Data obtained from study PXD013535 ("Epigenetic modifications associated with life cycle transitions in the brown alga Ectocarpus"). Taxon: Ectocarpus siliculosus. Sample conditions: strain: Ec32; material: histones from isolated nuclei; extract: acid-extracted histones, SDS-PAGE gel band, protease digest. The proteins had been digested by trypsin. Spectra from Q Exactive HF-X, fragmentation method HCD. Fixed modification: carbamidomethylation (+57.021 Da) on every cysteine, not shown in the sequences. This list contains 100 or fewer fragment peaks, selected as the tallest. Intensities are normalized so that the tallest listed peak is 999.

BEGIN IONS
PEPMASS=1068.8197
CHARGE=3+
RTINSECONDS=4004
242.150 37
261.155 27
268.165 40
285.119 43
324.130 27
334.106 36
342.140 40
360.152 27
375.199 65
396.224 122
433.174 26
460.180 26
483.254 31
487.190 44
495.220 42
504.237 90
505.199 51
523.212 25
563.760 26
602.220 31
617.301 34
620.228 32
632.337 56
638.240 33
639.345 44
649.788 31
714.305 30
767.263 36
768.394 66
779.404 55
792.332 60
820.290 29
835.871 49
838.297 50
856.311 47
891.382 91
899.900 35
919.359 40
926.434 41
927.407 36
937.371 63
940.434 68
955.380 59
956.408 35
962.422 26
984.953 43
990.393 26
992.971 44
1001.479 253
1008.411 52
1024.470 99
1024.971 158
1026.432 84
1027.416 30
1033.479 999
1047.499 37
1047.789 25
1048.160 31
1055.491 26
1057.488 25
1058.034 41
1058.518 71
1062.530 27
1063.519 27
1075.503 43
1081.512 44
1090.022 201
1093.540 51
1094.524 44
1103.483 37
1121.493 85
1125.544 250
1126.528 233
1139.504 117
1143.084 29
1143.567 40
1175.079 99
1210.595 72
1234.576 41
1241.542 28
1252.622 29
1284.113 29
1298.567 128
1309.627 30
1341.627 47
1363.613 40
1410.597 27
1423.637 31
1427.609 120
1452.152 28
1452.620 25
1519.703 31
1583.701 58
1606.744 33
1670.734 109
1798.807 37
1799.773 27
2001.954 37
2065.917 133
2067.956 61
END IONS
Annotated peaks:
242.150 int. LQ
261.155 y2
268.165 int. LPG
285.119 b4-H2O
334.106 int. DM[+15.9949]A
342.140 b5-H2O
360.152 b5
375.199 y3
396.224 int. PGLQ
433.174 int. DM[+15.9949]AV
483.254 int. PGLQS
495.220 a6
504.237 y4
505.199 b6-H2O
523.212 b6
563.760 y9 2+
620.228 b7-H2O
632.337 y5
638.240 b7
649.788 y11 2+
714.305 y12 2+
767.263 b8-H2O
779.404 y6
835.871 y15 2+
838.297 b9-H2O
856.311 b9
891.382 y16-NH3 2+
899.900 y16 2+
926.434 y7
937.371 b10-H2O
955.380 b10
962.422 b11-CH4SO
984.953 y18 2+
1001.479 y19-CH4SO 2+
1008.411 b11-H2O
1024.470 y19-H2O 2+
1024.971 y19-NH3 2+
1026.432 b11
1033.479 y19 2+
1055.491 y8
1075.503 b12-CH4SO
1081.512 y20-NH3 2+
1090.022 y20 2+
1093.540 y21-CH4SO 2+
1121.493 b12-H2O
1125.544 y21 2+
1126.528 y9
1139.504 b12
1175.079 y22 2+
1210.595 y23 2+
1234.576 y11-CH4SO
1241.542 y10
1284.113 y24 2+
1298.567 y11
1309.627 y25-CH4SO 2+
1341.627 y25 2+
1363.613 y12-CH4SO
1410.597 y12-NH3
1427.609 y12
1519.703 y14-CH4SO
1583.701 y14
1606.744 y15-CH4SO
1670.734 y15
1798.807 y16
2001.954 y19-CH4SO
Hits:
1. GGSTGYDM[+15.9949]AVALPGLQSGVEGDAEM[+15.9949]FKENNK [very strong, 99%]
Elemental formula: C134H210N36O51S2; Precursor error: -0.4 ppm; Bond coverage: 23 of 30; Protein's organism: Ectocarpus siliculosus; Neutral mass: 3203.437 Da; Order taken from the database: G1-G5, G14-L15, G18-V19, N30-K31